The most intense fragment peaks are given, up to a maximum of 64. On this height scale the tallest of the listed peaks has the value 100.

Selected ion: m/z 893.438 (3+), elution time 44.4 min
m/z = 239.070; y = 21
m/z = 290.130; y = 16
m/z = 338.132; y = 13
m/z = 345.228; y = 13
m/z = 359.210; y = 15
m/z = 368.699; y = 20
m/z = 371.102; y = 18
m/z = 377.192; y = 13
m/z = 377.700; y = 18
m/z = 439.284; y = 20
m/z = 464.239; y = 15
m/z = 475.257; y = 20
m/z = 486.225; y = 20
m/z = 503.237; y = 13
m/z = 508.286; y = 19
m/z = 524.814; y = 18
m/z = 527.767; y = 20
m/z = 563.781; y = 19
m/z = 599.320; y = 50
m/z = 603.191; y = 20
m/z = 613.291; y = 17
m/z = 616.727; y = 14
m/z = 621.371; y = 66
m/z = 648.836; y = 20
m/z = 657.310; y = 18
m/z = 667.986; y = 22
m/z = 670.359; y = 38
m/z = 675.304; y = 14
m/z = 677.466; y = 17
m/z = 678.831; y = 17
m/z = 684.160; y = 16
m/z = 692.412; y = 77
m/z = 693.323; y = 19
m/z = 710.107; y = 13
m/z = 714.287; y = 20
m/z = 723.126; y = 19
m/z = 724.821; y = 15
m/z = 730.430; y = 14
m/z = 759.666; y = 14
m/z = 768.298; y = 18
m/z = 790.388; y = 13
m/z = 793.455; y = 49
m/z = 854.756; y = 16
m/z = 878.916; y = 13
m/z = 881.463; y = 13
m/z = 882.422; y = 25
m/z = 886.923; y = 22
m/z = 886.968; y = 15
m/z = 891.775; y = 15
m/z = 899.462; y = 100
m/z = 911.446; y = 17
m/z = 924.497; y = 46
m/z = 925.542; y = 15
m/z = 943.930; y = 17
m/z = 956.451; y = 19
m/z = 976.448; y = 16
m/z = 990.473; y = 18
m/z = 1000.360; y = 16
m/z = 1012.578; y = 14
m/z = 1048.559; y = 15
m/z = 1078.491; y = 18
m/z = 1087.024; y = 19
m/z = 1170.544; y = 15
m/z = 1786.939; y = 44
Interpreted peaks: {"y3": 345.228, "y4": 508.286, "y5": 621.371, "y6": 692.412, "y7": 793.455, "y8": 924.497, "b4": 486.225, "b5": 599.320, "b6": 670.359, "b8": 899.462, "b7-H2O^2+": 377.192, "b8-H2O": 881.463, "b8-NH3": 882.422}
Best match: ERAELATQPEEELEEMTAIYVAR
P(correct): 0.90
Next best: none in contention
Modifications: none; Chemical formula: C114H184N30O42S; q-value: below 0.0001; Source protein: Nodulin-21 / CCC1-related protein (CCNA_00754, A0A0H3C5H0); Residues: 87-109; Organism: Caulobacter vibrioides; Neutral mass: 2677.292 Da

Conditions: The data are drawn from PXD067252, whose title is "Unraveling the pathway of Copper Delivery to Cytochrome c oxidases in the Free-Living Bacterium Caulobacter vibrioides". The sample analysed here came from Caulobacter vibrioides NA1000. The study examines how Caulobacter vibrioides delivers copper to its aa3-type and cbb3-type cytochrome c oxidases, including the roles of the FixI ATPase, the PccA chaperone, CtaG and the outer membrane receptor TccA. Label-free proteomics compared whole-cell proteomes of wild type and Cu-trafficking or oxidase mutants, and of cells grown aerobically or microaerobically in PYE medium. Experimental condition: strain: NA1000; material: whole cells. Protein digestion was performed with trypsin. Measurements were performed with timsTOF Pro as the instrument.